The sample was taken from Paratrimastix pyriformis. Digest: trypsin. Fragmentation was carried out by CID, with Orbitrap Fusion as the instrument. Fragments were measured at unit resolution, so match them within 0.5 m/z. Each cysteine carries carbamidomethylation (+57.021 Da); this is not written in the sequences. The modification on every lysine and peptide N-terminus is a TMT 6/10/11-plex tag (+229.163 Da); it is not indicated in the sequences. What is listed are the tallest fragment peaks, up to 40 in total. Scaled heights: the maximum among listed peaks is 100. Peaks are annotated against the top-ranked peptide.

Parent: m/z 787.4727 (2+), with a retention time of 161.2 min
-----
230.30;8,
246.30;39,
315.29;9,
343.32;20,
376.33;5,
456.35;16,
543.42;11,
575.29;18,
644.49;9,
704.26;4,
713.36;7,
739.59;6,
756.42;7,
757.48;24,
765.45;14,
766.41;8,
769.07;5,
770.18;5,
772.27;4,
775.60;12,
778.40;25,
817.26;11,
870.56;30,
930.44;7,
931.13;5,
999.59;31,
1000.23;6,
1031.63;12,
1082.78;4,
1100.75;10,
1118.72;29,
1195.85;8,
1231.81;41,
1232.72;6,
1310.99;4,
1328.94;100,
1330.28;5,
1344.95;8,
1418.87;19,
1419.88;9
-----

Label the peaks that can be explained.
246.30: y2 +AR
575.29: y5 +TLD
704.26: y6 +E
817.26: y7 +I
930.44: y8 +L
1031.63: y9 +T
1118.72: y10 +S
1231.81: y11 +I
343.32: b1 +L
456.35: b2 +I
543.42: b3 +S
644.49: b4 +T
757.48: b5 +L
870.56: b6 +I
999.59: b7 +E
1100.75: b8 +T
1328.94: b10 +LD
739.59: b5-18
1082.78: b8-18
1195.85: b9-18
1310.99: b10-18
315.29: a1
778.40: p-18(2+)
1232.72: y11 13C

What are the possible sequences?
LISTLIETLDAR
Match confidence: near certain, 99%

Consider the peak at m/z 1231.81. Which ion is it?
Ion y11 is the peak at m/z 1231.81: the last 11 residues (ISTLIETLDAR), charge 1+.

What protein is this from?
Auxin transport protein BIG (PAPYR_8636, A0ABQ8UE97), residues 584 to 595.